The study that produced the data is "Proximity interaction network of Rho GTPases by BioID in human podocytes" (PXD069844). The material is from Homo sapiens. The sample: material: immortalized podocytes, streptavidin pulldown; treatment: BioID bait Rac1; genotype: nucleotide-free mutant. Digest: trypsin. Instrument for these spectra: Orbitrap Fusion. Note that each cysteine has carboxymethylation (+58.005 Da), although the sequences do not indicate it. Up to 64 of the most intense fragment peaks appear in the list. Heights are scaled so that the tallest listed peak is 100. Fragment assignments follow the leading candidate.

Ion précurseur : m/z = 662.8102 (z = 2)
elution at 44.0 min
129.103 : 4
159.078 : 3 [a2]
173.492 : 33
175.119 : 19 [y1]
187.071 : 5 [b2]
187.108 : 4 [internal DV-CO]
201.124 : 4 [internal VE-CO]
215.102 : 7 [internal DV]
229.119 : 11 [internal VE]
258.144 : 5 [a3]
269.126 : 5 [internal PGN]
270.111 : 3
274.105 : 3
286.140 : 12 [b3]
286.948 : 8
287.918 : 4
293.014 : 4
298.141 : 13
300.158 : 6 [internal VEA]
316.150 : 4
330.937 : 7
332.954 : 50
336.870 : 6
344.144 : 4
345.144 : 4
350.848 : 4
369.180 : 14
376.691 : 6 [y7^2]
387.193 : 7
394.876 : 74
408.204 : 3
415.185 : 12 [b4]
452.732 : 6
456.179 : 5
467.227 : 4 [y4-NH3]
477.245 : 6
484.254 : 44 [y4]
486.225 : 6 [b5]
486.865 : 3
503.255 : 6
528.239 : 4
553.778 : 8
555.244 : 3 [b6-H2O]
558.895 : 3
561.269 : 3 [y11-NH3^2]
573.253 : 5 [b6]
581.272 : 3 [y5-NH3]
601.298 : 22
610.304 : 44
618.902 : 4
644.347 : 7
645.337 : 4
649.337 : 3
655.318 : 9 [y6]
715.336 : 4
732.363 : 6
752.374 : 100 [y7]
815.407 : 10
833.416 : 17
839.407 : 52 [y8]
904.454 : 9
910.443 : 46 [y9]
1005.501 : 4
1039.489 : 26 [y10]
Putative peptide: ADVEASPGNPPDR (almost certain, 99%)
Mods: none
Calculated mass: 1323.6055 Da
Precursor mass error: +0.3 ppm
Matched intensity: 49%
Cleavages seen: 8 of 12
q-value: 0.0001
Organism: Homo sapiens
Precursor neutral mass: 1323.606 Da